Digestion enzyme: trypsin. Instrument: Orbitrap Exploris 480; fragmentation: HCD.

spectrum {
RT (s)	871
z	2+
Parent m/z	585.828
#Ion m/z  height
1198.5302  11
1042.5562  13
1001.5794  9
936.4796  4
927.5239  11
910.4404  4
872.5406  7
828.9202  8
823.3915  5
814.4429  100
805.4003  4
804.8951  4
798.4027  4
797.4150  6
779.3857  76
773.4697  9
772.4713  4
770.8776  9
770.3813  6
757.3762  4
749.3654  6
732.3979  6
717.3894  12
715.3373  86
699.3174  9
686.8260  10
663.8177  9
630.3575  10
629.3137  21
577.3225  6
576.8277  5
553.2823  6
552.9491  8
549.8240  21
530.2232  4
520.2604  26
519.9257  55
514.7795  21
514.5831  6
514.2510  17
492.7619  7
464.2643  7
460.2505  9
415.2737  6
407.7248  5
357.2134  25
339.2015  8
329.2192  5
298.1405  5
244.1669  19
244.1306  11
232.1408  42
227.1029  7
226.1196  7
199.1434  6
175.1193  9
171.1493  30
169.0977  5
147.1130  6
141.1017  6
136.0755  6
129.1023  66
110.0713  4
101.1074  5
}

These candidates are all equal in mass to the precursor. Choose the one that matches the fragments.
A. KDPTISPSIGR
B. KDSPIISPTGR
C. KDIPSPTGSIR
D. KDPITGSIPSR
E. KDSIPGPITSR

Answer: C
Looking at matched b and y ions, we get 6 for A, 7 for B, 10 for C, 6 for D and 6 for E.

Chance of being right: 0.99
Ion assignments:
m/z 101.11: a1+
m/z 175.12: y1+
m/z 226.12: b2-H2O+
m/z 227.10: b2-NH3+
m/z 244.13: b2+
m/z 329.22: a3+
m/z 339.20: b3-H2O+
m/z 357.21: b3+
m/z 407.72: y8++
m/z 464.26: y9++
m/z 576.83: precursor-H2O++
m/z 630.36: y6+
m/z 717.39: y7+
m/z 797.42: y8-NH3+
m/z 814.44: y8+
m/z 927.52: y9+
m/z 1042.56: y10+